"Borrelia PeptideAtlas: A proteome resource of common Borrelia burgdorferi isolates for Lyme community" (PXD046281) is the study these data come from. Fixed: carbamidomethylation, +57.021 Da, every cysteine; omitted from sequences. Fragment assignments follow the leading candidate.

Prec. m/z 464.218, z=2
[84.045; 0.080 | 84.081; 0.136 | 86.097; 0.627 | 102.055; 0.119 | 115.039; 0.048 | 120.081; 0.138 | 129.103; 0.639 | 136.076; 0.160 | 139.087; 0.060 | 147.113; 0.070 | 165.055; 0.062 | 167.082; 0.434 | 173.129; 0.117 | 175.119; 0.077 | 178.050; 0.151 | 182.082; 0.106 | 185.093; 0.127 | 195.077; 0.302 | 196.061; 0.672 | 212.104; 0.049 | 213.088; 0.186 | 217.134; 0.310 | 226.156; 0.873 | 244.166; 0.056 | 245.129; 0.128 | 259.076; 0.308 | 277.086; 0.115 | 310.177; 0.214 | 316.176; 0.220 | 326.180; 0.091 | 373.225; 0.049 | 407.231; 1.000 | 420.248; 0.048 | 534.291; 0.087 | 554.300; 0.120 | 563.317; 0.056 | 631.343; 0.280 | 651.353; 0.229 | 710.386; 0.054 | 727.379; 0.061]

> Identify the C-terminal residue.
Y = tyrosine.

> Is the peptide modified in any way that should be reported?
Yes, list oxidation on M2.

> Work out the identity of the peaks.
84.045 is imm E-18, 84.081 is imm K-17, 102.055 is a1, 120.081 is imm F, 136.076 is imm Y, 182.082 is y1, 213.088 is b2-64, 259.076 is b2-18, 277.086 is b2, 310.177 is y2, 326.180 is y5^2+, 373.225 is internal-FPK, 407.231 is y3, 554.300 is y4, 651.353 is y5

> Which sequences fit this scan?
EM(+15.99)PFPKY [near certain]

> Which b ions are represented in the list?
b2.

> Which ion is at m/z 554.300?
m/z 554.300 is labelled y4, which refers to the last 4 residues (FPKY), charge 1+.

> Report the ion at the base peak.
That peak, m/z 407.231, is y3: the last 3 residues (PKY), charge 1+.